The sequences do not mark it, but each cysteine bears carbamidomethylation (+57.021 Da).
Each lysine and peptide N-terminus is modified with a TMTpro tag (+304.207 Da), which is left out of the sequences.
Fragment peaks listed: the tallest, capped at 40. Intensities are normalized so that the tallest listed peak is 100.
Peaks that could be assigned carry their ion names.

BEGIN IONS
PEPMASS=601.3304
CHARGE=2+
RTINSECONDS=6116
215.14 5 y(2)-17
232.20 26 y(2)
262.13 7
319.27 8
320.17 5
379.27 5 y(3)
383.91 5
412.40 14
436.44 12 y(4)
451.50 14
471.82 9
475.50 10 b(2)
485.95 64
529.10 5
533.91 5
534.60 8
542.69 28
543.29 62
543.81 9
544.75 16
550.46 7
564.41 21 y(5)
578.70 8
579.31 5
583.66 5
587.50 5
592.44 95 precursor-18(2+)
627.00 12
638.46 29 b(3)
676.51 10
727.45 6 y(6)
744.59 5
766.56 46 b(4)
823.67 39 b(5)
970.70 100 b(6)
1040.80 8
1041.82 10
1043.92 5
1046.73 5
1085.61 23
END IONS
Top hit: GLYQGFNV
Confidence: 99%
Modifications: only the fixed ones | Molecular formula: C50[13C]7H85N11[15N]2O15 | Calculated mass: 1200.6464 Da | Precursor error: -0.1 ppm | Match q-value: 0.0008 | Neutral mass: 1200.646 Da | Cleavage: one end was not made by the enzyme | Stretches of unproven order: G1-L2, N7-V8

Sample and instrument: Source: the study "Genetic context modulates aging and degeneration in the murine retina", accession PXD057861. The sample comes from Mus musculus. Enzyme used for proteolysis: trypsin. The spectra come from Orbitrap Eclipse, and fragmentation was by CID. Fragments were measured at unit resolution, so match them within 0.5 m/z.